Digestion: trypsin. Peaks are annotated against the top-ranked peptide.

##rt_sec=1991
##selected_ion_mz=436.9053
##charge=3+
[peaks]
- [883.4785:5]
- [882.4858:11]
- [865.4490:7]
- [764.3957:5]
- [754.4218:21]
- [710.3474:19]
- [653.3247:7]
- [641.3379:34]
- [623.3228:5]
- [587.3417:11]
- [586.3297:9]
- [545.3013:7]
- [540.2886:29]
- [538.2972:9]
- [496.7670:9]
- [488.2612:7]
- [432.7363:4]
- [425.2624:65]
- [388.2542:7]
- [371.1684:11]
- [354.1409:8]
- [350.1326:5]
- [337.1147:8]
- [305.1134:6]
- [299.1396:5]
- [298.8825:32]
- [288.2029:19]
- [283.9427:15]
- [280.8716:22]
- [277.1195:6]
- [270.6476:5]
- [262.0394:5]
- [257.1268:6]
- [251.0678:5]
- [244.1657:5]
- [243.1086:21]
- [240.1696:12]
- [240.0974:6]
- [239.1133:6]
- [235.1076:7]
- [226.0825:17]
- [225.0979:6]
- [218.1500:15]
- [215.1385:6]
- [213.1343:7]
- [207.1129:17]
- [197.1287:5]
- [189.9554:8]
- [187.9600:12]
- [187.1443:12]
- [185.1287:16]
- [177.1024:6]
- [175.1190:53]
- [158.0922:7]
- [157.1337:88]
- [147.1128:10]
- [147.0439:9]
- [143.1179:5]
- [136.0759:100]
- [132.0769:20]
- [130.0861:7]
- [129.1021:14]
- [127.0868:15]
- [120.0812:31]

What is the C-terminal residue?
R, that is, arginine.

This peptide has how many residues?
It contains 11 residues.

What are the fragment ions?
  175.1190 y1 +R
  288.2029 y2 +I
  425.2624 y3 +H
  213.1343 y3++
  540.2886 y4 +N[Deamidated]
  270.6476 y4++
  641.3379 y5 +T
  754.4218 y6 +L
  882.4858 y7 +Q
  185.1287 b2 +AL
  158.0922 y1-NH3
  623.3228 y5-H2O
  865.4490 y7-NH3
  432.7363 y7-H2O++
  496.7670 y8-H2O++
  157.1337 a2
  354.1409 int(TN[Deamidated]H)
  371.1684 int(NQQ)

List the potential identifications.
ALNQQLTN[Deamidated]HIR (99%)

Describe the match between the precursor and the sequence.
Error -0.4 ppm vs. calculated m/z 436.9055.

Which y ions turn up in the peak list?
y1, y2, y3, y4, y5, y6 and y7.